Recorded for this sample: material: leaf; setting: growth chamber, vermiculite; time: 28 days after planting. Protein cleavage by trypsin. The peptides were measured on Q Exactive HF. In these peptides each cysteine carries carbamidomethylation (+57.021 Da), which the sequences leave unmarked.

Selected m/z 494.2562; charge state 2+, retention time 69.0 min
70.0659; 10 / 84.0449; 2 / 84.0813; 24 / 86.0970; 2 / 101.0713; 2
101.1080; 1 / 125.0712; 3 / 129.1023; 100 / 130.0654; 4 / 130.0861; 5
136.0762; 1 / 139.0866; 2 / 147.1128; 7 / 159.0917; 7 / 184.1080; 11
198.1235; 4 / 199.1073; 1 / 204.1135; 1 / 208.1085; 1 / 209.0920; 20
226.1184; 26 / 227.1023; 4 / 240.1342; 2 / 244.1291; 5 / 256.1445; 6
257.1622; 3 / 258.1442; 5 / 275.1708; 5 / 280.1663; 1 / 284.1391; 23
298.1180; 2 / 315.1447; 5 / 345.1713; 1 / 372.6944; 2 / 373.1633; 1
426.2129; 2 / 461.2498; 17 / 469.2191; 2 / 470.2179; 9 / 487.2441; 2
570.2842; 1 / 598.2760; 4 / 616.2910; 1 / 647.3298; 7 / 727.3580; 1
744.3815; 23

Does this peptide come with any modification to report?
The answer is no.

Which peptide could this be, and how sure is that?
DKPWWQK - 0.98

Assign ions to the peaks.
P immonium	70.07
Q-NH3 immonium	84.04
K-NH3 immonium	84.08
Q immonium	101.07
K immonium	101.11
y1-H2O	129.10
y1-NH3	130.09
y1	147.11
W immonium	159.09
b2-H2O	226.12
b2-NH3	227.10
b2	244.13
y2-H2O	257.16
y2-NH3	258.14
y2	275.17
y5^2+	372.69
y3	461.25
PWW internal	470.22
PWWQ internal	598.28
y4	647.33
y5-NH3	727.36
y5	744.38

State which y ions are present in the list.
y1, y2, y3, y4 and y5.

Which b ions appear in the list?
b2.

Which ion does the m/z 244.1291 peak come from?
m/z 244.1291 corresponds to b2, i.e. the first 2 residues (DK), charge 1+.

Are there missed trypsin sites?
No site was missed.